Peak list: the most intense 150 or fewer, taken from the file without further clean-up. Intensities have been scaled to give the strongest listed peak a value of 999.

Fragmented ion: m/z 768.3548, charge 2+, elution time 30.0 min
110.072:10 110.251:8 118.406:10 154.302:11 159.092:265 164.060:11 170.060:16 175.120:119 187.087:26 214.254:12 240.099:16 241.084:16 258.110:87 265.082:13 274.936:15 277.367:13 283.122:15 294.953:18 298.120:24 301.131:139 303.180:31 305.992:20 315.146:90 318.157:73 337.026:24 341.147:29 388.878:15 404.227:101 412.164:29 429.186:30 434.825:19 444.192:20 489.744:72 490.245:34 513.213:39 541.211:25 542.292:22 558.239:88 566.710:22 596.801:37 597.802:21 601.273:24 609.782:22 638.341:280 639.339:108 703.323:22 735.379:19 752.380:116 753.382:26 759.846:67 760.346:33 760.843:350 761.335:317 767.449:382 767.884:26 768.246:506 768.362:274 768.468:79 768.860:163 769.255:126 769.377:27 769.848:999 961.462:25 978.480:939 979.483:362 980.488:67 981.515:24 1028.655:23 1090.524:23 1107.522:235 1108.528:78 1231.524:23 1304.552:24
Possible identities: {"GGWQEPENPHTQR": "99%"}
Calculated mass: 1534.6913 Da | Error: +2.4 ppm | Intensity explained: 53% | Bond coverage: 8 of 12 | Protein match: Dynactin subunit 4 (DCTN4, Q9UJW0) | Measured neutral mass: 1534.695 Da | Order taken from the database: G1-W3, P6-E7, P9-H10
Explained peaks: {"110.072": "imm H", "159.092": "imm W", "175.120": "y(1)", "240.099": "internal QE-H2O", "258.110": "internal QE", "283.122": "b(3)-H2O", "301.131": "b(3)", "303.180": "y(2)", "315.146": "internal WQ", "341.147": "internal PEN", "404.227": "y(3)", "412.164": "b(4)-NH3", "429.186": "b(4)", "444.192": "internal WQE", "489.744": "y(8)++", "490.245": "y(8)++ iso1", "541.211": "b(5)-NH3", "558.239": "b(5)", "609.782": "y(10)-NH3++", "638.341": "y(5)", "639.339": "y(5) iso1", "752.380": "y(6)", "753.382": "y(6) iso1", "759.846": "parent-NH3++", "760.346": "parent-NH3++ iso1", "768.362": "parent++", "768.860": "parent++ iso1", "961.462": "y(8)-NH3", "978.480": "y(8)", "979.483": "y(8) iso1", "980.488": "y(8) iso2", "1107.522": "y(9)", "1108.528": "y(9) iso1"}

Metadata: The sample material stems from Homo sapiens. Fragmented using HCD.